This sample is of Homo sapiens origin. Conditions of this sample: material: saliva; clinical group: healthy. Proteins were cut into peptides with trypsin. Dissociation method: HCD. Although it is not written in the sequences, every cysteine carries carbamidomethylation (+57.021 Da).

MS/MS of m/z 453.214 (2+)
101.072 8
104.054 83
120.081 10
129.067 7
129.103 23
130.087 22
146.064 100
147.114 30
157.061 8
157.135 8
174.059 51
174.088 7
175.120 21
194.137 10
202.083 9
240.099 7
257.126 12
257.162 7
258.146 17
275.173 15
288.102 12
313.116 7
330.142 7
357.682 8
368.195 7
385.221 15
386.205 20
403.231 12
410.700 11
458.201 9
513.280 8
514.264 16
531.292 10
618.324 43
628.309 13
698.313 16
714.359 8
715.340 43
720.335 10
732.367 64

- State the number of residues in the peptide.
  The peptide has 7 residues.

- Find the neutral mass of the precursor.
  The expression (m/z − 1.00728) × 2 evaluates to 904.413 Da.

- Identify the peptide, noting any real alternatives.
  {"[+42.0106]-MNSQQQK": "confident"}

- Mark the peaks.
  146.064: a1, 104.054: immonium M, 732.367: y6, 174.059: b1, 715.340: y6-NH3, 618.324: y5, 147.114: y1, 129.103: y1-H2O, 130.087: y1-NH3, 386.205: y3-NH3, 258.146: y2-NH3, 514.264: y4-NH3, 385.221: y3-H2O, 275.173: y2, 403.231: y3, 257.126: int QQ, 288.102: b2, 531.292: y4, 202.083: int NS, 458.201: int NSQQ, 714.359: y6-H2O, 101.072: immonium Q, 357.682: y6-H2O++, 513.280: y4-H2O, 257.162: y2-H2O, 330.142: int NSQ, 174.088: int NS-CO

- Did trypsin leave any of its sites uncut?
  No missed cleavages.

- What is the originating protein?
  Cornifin-A (SPRR1A, P35321), residues 1 to 7.

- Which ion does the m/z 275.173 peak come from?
  Peak m/z 275.173 -> y2: the last 2 residues (QK), charge 1+.

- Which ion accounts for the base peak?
  The ion a1 accounts for m/z 146.064: the first residue (M), charge 1+, minus CO.